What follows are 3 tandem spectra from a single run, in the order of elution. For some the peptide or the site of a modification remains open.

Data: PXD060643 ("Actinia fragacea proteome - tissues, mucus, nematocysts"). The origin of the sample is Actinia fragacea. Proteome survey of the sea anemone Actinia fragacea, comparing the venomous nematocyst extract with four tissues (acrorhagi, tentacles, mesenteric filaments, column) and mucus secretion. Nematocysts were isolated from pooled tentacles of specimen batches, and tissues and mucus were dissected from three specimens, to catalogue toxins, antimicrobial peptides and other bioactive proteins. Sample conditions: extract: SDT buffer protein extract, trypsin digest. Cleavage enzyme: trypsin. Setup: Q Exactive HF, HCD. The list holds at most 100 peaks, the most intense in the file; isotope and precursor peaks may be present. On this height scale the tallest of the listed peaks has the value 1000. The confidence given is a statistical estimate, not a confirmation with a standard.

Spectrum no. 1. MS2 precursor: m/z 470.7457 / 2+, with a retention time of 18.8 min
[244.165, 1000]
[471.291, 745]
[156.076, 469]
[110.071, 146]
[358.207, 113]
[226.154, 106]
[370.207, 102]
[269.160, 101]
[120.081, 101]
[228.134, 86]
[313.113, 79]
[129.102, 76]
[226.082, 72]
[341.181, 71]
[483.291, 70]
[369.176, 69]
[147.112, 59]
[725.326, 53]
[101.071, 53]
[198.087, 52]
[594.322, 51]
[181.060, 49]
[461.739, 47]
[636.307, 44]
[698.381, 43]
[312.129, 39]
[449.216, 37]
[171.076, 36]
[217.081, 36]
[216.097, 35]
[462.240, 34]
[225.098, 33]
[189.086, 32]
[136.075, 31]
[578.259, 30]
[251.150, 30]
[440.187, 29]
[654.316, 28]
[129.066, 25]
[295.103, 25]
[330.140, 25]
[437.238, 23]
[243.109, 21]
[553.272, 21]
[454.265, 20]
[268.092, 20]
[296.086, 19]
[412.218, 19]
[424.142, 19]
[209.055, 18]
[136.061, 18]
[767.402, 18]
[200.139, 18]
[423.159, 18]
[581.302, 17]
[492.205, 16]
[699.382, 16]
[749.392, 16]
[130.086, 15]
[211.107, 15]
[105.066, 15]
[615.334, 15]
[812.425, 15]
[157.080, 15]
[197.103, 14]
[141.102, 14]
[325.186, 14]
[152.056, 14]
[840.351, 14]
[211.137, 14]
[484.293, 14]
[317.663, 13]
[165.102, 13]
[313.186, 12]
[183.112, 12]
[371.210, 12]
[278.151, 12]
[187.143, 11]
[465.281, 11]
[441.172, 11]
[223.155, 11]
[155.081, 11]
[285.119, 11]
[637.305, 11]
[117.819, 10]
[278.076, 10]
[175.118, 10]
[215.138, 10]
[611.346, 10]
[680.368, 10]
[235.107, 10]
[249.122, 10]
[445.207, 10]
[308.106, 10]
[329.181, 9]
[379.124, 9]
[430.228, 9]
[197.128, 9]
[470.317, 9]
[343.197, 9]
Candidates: {"QNSQLTLH": "99%"}
Backbone bonds with an ion: 7 of 7
Peak labels:
101.071	a1
110.071	H immonium
156.076	y1
157.080	y1+i
225.098	b2-H2O
226.082	b2-NH3
243.109	b2
251.150	y2-H2O
269.160	y2
312.129	b3-H2O
313.113	b3-NH3
325.186	internal QLT-H2O
329.181	internal SQL
330.140	b3
341.181	y6-NH3^2
343.197	internal QLT
370.207	y3
371.210	y3+i
430.228	internal SQLT
440.187	b4-H2O
441.172	b4-NH3
461.739	parent-H2O^2
462.240	parent-H2O^2+i
465.281	y4-H2O
483.291	y4
484.293	y4+i
553.272	b5-H2O
594.322	y5-NH3
611.346	y5
654.316	b6-H2O
680.368	y6-H2O
698.381	y6
699.382	y6+i
767.402	b7-H2O
812.425	y7

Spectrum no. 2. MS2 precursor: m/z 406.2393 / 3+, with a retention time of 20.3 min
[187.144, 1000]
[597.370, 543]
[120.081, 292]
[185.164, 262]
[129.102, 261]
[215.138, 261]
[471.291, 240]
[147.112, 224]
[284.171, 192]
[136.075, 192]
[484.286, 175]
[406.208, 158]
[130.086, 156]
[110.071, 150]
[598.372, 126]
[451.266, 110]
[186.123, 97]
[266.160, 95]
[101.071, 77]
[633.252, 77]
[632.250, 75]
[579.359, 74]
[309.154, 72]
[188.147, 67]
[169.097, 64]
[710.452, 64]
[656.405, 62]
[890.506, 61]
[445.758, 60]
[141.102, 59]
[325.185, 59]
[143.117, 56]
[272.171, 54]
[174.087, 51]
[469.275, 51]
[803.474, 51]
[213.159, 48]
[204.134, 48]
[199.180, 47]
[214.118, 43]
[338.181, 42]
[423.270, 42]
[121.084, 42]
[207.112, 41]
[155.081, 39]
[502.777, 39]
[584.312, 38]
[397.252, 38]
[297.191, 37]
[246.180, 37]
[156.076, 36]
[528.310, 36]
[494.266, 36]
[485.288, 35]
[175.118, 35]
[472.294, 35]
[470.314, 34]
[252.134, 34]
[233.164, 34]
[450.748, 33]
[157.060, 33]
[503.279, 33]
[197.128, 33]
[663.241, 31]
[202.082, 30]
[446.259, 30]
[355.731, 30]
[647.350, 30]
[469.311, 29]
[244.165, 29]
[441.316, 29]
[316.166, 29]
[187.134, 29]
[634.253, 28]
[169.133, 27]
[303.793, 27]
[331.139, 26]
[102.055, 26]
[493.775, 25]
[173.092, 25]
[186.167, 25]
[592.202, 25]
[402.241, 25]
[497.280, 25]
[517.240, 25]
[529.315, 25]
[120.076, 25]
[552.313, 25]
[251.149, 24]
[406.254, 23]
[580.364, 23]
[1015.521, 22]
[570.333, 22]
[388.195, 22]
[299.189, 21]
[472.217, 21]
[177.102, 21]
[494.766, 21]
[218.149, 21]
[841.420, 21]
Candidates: {"IVNSFK[+57.0215]PGAVK": "75%", "other": "25%"}
Peak labels:
120.081	F immonium
121.084	F immonium+i
129.102	y1-H2O
130.086	y1-NH3
147.112	y1
185.164	a2
186.167	a2+i
213.159	b2
246.180	y2
325.185	internal PGAV
402.241	y7^2
445.758	y8^2
446.259	y8^2+i
450.748	b8^2
471.291	y5
472.294	y5+i
493.775	y9-H2O^2
494.266	y9-NH3^2
494.766	y9-NH3^2+i
502.777	y9^2
503.279	y9^2+i
552.313	y10^2
656.405	y6
803.474	y7
890.506	y8

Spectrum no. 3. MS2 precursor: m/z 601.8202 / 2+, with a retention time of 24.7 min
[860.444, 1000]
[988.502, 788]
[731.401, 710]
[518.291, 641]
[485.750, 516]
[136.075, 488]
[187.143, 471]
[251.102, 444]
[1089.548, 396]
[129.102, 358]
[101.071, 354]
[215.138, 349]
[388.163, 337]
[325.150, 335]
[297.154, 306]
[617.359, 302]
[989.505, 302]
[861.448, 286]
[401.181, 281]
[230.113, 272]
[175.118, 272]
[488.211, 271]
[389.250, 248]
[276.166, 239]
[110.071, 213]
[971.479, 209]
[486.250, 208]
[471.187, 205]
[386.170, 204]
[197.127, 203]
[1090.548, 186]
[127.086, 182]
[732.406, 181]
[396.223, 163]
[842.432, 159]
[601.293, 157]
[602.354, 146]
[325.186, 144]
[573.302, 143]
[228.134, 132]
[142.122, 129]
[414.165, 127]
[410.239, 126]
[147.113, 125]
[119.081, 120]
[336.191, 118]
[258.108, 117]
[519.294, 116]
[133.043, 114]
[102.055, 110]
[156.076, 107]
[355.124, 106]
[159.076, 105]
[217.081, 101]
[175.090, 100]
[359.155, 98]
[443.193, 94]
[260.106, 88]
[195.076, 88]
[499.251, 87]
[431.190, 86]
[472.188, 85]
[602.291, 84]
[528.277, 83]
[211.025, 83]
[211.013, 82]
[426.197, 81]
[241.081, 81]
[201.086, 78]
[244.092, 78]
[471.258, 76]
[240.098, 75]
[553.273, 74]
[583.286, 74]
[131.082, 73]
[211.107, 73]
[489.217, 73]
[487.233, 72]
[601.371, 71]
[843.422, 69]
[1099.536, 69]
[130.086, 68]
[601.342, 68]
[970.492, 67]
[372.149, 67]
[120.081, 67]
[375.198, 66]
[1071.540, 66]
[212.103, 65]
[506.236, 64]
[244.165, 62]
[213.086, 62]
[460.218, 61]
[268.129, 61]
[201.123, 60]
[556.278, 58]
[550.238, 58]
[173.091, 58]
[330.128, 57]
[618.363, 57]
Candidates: {"ITQENVE[+14.0157]VTR": "55%", "other": "45%"}
Peak labels:
101.071	Q immonium
102.055	E immonium
175.118	y1
187.143	a2
197.127	b2-H2O
201.123	internal VT
212.103	internal TQ-H2O
215.138	b2
230.113	internal TQ
240.098	internal QE-H2O
244.092	internal EN
258.108	internal QE
276.166	y2
325.186	b3-H2O
359.155	internal TQE
372.149	internal QEN
485.750	y8-H2O^2
486.250	y8-H2O^2+i
518.291	y4
519.294	y4+i
617.359	y5
618.363	y5+i
731.401	y6
732.406	y6+i
842.432	y7-H2O
843.422	y7-NH3
860.444	y7
861.448	y7+i
970.492	y8-H2O
971.479	y8-NH3
988.502	y8
989.505	y8+i
1071.540	y9-H2O
1089.548	y9
1090.548	y9+i